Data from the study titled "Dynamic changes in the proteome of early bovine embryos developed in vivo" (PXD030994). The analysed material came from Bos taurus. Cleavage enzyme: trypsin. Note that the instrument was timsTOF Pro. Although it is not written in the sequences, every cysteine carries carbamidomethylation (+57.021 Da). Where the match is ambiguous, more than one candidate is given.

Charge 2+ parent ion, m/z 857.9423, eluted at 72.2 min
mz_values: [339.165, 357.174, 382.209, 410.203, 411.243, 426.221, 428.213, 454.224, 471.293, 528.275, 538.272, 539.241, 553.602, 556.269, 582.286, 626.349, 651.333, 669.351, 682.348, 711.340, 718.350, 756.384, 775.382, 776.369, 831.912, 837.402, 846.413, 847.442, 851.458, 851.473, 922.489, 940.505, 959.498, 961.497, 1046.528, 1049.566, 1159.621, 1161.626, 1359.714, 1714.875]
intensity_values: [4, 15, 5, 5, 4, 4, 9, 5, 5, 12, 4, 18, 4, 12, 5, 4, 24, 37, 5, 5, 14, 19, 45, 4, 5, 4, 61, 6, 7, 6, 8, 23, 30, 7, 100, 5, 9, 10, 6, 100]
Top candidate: GLGEAQLSLAGDVDELK
Confidence: 99%
Elemental formula: C73H123N19O28 | Error: -4.9 ppm | Intensity explained: 80% | Cleavages seen: 8 of 16 | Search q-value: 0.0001 | Residues whose order the peaks leave open: G1-E4, D12-K17
Peak identities: 339.165: b4-H2O+; 357.174: b4+; 410.203: b5-H2O+; 428.213: b5+; 528.275: a6+; 539.241: b6-NH3+; 556.269: b6+; 669.351: b7+; 718.350: y6+; 756.384: b8+; 775.382: y7+; 846.413: y8+; 851.458: b9-H2O+; 922.489: b10-H2O+; 940.505: b10+; 959.498: y9+; 1046.528: y10+; 1159.621: y11+; 1714.875: p+